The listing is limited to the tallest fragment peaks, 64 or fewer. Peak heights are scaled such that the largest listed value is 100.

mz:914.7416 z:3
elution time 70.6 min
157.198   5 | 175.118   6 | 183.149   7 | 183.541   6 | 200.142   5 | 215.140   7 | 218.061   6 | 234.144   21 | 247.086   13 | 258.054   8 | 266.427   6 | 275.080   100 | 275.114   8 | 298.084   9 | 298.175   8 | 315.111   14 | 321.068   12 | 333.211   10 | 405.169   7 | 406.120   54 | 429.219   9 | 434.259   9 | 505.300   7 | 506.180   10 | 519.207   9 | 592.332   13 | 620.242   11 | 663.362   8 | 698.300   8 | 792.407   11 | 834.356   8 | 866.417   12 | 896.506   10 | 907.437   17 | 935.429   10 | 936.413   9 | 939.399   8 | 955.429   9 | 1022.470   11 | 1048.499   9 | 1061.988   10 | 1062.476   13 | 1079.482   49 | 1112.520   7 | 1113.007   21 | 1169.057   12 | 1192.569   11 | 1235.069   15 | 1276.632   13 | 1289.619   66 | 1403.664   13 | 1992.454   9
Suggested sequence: NC(+57.02)MLTTIC(+57.02)C(+57.02)GKNPLGDDEASATVSK
Conf.: confident, 99%
Explained intensity: 65% | Bonds covered: 17 of 24 | Protein's organism: Homo sapiens | Measured neutral mass: 2741.203 Da | Residues whose order the peaks leave open: N1-C2, T6-K11, S24-K25
Peak identities: internal LT at 215.14, internal C(+57.02)G at 218.06, y2 at 234.14, a2 at 247.09, b2-NH3 at 258.05, b2 at 275.08, internal C(+57.02)C(+57.02) at 321.07, y3 at 333.21, b3 at 406.12, y4 at 434.26, y5 at 505.30, b4 at 519.21, y6 at 592.33, y7 at 663.36, y8 at 792.41, y9 at 907.44, y10 at 1022.47, y20^2 at 1061.99, y11 at 1079.48, y21^2 at 1112.52, y22^2 at 1169.06, y12 at 1192.57, y13 at 1289.62, y14 at 1403.66

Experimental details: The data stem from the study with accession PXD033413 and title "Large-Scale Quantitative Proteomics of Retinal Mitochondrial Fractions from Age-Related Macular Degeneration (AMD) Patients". Taxon: Homo sapiens. Digest: trypsin. Mass spectrometer: Orbitrap Fusion Lumos.